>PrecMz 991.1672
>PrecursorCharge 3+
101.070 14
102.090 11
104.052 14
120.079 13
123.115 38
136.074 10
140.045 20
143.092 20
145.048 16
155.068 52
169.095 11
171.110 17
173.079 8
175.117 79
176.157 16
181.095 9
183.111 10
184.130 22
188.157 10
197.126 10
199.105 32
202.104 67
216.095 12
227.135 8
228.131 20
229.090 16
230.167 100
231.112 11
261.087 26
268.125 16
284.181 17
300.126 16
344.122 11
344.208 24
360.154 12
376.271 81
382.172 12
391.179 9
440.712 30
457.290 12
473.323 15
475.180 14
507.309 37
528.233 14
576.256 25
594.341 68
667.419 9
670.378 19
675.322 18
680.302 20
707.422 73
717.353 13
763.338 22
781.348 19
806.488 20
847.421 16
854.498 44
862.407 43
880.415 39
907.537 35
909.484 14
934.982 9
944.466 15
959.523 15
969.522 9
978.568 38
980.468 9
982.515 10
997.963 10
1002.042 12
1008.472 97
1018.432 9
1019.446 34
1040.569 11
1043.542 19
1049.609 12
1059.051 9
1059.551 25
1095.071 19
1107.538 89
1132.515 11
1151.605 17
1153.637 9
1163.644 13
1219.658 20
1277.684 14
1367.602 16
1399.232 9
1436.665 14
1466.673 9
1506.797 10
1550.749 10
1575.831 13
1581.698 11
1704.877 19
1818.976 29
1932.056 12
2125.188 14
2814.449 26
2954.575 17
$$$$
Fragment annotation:
m/z 101.070: immonium Q
m/z 104.052: immonium M
m/z 230.167: cleaved tag
m/z 300.126: int. NNA
m/z 360.154: int. VME
m/z 376.271: y1
m/z 475.180: int. MEVD
m/z 507.309: y2
m/z 594.341: y3
m/z 680.302: b4
m/z 707.422: y4
m/z 717.353: b5-CH4SO
m/z 763.338: b5-H2O
m/z 781.348: b5
m/z 806.488: y5
m/z 862.407: b6-H2O
m/z 880.415: b6
m/z 907.537: y6
m/z 978.568: y7
m/z 982.515: y16²⁺
m/z 1008.472: b7
m/z 1043.542: b8-CH4SO
m/z 1049.609: y8
m/z 1107.538: b8
m/z 1163.644: y9
m/z 1277.684: y10
m/z 1466.673: b11
m/z 1581.698: b12
ID: (+229.16)-SM(+15.99)SETVQVMEVDINNAATVLSMK(+229.16) (confidence 90%)
Modifications: a TMT 6/10/11-plex tag on the N-terminus, oxidation on M2 and a TMT 6/10/11-plex tag on K23
Elemental formula: C119[13C]8H217N29[15N]2O43S3
Taxon: Nematostella vectensis

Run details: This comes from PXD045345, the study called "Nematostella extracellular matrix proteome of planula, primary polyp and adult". Sample: Nematostella vectensis. Recorded for this sample: material: decellularized mesoglea (extracellular matrix). Digestion of the proteins employed trypsin. Measured on Q Exactive.